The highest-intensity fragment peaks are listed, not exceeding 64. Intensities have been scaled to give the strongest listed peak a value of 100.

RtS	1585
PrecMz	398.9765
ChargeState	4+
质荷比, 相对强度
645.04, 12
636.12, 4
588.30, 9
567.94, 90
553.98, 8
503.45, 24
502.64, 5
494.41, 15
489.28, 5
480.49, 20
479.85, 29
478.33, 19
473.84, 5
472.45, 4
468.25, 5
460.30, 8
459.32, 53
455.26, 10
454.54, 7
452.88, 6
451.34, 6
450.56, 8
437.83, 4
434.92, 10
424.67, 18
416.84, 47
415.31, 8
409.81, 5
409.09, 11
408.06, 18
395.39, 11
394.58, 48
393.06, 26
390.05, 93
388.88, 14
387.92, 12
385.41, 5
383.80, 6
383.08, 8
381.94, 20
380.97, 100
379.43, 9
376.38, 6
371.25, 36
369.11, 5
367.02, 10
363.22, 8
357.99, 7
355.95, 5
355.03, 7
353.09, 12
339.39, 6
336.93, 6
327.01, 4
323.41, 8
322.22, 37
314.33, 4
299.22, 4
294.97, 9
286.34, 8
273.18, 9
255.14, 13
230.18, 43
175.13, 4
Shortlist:
  K(+304.21)RVETSEHFR (prob. 0.85)
Mods: a TMTpro tag on K1
Elemental formula: C63[13C]7H114N20[15N]2O20
Error: +0.9 ppm
Explained intensity: 31%
Cleavages seen: 5 of 9
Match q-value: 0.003
Protein: Lamina-associated polypeptide 2, isoforms beta/gamma (TMPO, P42167)
Taxon: Homo sapiens
Residues whose order the peaks leave open: K1-E4, T5-S6
Annotation: 175.13 [y1], 230.18 [y3 2+], 322.22 [y2], 388.88 [y6 2+], 394.58 [precursor-H2O 4+], 459.32 [y3], 460.30 [y3 M+1], 503.45 [b6 2+], 567.94 [b7 2+], 588.30 [y4]

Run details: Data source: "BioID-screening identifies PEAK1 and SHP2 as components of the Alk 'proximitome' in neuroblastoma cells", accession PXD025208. The biological material was derived from Homo sapiens. Experimental condition: strain: neuroblastoma cell line expressing inducible ALK-BirA*; material: cells; extract: streptavidin pull-down of biotinylated proteins. Enzymatic digestion was performed using trypsin. Mass spectrometer: Orbitrap Fusion Lumos. Fragmentation method: CID. Expect fragment mass errors of up to 0.5 m/z.